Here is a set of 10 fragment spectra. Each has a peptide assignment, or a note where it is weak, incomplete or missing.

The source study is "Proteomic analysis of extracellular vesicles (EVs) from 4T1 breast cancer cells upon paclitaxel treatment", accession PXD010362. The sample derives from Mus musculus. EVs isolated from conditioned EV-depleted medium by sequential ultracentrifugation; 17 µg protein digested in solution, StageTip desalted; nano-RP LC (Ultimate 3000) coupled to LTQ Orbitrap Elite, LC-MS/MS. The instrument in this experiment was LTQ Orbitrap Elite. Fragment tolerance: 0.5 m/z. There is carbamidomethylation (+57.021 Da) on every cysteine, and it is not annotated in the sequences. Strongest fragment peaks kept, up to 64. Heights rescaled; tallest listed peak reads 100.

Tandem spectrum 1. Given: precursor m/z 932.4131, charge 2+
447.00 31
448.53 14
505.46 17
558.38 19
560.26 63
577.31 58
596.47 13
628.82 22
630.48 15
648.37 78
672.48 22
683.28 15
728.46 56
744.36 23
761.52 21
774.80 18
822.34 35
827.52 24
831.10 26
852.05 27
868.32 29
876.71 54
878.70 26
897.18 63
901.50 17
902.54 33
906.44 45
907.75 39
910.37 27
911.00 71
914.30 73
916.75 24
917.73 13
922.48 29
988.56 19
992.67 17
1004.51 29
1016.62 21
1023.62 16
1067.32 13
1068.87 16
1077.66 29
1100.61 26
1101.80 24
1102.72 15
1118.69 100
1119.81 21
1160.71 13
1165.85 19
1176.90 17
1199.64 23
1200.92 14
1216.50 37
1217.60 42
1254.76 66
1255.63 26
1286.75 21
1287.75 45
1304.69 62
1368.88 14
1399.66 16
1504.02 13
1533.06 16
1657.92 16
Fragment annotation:
y_5	577.31
y_6	648.37
y_7	761.52
y_9	1004.51
y_10	1118.69
y_11	1217.60
y_12	1304.69
b_4	560.26
b_8	988.56
b_10	1216.50
y_7-NH3	744.36
y_11-H2O	1199.64
y_10 M+1	1119.81
Possible peptides:
1. (+42.01)-CQ(+0.98)DLSVNQDLADTDAR [low, 50%]
2. (+42.01)-CQDLSVNQDLADTDAR isolated at M+1 [low, 40%]
Either deamidation, or the instrument picked a heavier isotope.

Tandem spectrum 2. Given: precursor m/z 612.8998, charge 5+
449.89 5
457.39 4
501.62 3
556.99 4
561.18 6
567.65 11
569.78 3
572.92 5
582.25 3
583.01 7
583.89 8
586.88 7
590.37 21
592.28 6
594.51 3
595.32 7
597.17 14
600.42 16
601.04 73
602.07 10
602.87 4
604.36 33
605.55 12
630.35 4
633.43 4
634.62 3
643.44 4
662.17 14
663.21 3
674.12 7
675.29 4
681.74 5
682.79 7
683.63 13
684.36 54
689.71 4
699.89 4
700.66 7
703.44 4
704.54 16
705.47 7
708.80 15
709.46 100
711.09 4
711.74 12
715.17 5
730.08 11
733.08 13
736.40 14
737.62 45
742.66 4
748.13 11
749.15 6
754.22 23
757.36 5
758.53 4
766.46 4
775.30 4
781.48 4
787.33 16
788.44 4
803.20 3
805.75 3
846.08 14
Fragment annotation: none
Possible peptides: unidentified

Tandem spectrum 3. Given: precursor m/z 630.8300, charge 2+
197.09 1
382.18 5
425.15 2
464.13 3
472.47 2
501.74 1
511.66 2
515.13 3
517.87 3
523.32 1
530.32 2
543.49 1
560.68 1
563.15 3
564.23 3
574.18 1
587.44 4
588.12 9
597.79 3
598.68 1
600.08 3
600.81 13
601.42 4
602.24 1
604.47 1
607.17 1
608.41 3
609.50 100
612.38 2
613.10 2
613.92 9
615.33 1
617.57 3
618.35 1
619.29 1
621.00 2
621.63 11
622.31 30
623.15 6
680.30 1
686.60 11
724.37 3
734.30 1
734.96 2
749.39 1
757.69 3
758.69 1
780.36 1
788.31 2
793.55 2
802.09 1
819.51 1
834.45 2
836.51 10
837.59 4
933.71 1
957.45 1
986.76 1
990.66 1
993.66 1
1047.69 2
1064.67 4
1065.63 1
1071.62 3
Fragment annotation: none
Possible peptides: no confident match

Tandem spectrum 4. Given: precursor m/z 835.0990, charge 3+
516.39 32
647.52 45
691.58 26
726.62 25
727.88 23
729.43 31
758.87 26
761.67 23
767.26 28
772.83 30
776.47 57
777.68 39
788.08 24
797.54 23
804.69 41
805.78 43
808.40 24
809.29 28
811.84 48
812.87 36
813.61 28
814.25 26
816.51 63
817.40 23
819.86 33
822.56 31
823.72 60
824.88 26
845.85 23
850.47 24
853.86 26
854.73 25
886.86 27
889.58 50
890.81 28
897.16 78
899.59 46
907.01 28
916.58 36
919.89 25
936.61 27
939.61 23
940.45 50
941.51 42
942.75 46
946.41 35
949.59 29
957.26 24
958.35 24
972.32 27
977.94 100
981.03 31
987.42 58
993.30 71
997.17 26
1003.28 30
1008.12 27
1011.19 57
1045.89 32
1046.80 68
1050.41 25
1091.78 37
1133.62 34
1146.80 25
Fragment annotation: none
Possible peptides: none found

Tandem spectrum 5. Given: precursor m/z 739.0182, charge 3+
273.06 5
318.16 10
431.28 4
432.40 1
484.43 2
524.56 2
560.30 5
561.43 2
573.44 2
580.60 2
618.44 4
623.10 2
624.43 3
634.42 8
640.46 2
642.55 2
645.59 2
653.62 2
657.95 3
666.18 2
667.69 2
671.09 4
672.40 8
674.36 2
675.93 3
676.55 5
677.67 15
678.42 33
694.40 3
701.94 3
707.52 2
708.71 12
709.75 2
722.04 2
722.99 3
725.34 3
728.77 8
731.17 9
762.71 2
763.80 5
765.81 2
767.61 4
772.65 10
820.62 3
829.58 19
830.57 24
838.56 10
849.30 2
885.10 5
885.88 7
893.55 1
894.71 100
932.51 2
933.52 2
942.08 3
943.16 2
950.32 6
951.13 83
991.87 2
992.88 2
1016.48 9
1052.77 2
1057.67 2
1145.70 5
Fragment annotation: none
Possible peptides: none found

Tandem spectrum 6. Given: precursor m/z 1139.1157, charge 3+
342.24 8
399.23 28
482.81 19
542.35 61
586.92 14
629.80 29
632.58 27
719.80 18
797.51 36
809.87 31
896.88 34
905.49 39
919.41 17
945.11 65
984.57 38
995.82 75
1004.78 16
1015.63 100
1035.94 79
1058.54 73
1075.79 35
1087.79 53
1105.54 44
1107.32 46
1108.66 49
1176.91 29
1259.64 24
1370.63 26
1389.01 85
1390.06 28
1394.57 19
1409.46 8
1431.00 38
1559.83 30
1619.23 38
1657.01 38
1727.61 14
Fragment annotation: none
Possible peptides: unknown

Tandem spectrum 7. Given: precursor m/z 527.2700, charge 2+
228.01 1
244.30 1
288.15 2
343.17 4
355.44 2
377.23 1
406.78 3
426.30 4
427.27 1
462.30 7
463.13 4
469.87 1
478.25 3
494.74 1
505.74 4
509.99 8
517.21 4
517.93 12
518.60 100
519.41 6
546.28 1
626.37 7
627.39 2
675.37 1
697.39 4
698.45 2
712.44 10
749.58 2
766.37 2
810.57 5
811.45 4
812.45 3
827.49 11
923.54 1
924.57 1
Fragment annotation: none
Possible peptides: unidentified

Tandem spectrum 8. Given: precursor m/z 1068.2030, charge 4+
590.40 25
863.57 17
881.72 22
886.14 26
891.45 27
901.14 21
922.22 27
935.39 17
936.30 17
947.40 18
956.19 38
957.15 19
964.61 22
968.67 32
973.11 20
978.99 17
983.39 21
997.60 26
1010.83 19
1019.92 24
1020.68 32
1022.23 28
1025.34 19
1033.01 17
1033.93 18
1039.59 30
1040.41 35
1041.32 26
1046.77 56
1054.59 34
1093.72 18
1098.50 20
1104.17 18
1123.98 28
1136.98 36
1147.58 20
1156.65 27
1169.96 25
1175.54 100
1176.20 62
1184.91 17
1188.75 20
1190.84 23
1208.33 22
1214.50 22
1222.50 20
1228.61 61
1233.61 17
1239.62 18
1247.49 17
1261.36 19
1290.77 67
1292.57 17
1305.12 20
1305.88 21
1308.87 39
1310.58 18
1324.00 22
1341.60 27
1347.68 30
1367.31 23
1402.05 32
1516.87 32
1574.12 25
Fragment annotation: none
Possible peptides: unidentified

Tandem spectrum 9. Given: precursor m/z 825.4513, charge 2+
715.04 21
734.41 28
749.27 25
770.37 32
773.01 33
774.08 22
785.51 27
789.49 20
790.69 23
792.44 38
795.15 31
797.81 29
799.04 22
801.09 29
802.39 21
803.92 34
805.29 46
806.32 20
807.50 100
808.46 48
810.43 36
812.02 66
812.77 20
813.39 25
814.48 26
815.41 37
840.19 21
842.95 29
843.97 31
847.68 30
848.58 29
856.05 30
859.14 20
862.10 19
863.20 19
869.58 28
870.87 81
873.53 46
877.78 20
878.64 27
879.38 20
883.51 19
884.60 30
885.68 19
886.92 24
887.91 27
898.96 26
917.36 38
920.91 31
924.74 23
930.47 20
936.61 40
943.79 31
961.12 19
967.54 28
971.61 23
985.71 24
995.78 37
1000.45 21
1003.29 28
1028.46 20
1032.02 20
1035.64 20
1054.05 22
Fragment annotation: none
Possible peptides: none found

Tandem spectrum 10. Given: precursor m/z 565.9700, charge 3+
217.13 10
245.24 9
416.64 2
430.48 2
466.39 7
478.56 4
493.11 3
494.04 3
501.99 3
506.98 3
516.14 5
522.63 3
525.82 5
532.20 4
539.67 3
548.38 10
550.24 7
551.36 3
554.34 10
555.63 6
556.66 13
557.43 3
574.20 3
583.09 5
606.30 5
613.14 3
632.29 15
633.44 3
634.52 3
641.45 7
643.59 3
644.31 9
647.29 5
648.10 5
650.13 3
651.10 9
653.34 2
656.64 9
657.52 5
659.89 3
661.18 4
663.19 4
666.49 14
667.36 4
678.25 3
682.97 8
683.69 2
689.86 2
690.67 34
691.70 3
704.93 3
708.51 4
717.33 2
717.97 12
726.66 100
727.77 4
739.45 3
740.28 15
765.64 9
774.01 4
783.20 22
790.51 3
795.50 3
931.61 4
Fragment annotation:
b_6	690.67
b_8	931.61
y_7-H3PO4	795.50
b_12-H2O 2+	717.97
b_13-H3PO4 2+ or b_12 2+	726.66
b_6 M+1	691.70
Possible peptides:
1. (+42.01)-FSGTVRLKST(+79.97)PRPK [fairly high, 90%]
2. (+42.01)-FSGTVRLKS(+79.97)TPRPK [very low, 5%]
Too few site-determining ions to place the modification firmly.